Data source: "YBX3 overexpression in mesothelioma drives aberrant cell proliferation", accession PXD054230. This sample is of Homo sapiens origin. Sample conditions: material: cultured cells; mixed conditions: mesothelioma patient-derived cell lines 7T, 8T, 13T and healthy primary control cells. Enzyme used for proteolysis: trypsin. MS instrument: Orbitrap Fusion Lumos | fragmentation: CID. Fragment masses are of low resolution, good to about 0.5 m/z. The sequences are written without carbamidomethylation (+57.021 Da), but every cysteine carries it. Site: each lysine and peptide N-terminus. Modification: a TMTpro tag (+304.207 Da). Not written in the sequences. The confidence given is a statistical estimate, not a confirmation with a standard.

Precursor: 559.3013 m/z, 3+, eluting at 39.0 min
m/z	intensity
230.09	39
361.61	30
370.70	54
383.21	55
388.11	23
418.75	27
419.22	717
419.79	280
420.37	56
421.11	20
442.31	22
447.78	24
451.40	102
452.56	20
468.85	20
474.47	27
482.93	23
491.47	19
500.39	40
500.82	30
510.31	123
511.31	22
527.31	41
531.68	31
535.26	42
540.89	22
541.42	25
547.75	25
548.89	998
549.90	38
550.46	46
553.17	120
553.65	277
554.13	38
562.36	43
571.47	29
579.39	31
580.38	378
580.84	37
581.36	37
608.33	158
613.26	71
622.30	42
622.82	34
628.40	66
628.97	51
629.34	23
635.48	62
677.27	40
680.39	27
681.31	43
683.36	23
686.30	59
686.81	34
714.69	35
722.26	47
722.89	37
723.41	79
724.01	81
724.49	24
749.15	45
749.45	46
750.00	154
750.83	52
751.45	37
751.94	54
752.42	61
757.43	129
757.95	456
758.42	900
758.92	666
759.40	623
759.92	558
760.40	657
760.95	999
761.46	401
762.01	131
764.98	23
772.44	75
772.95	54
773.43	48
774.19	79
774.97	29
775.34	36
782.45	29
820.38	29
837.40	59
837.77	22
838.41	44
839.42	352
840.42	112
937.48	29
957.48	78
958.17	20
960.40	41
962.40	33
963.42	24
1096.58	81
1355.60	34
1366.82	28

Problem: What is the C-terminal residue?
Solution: Lysine, K.

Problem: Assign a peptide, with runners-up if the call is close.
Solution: RFNDGSDEK [0.99]

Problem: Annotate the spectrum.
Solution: b4²⁺ at 419.22, b5²⁺ at 447.78, y1 at 451.40, y1+i at 452.56, b7²⁺ at 548.89, p-H2O³⁺ at 553.65, y2-H2O at 562.36, y2 at 580.38, y8²⁺ or b2 at 608.33, b8²⁺ at 613.26, y4 at 782.45, b4 at 837.40, y5 at 839.42, y5+i at 840.42, b7 at 1096.58

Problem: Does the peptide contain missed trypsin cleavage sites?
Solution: Missed sites: 1, after R1.

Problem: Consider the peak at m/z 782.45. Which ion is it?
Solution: Peak m/z 782.45 -> y4: the last 4 residues (SDEK), charge 1+.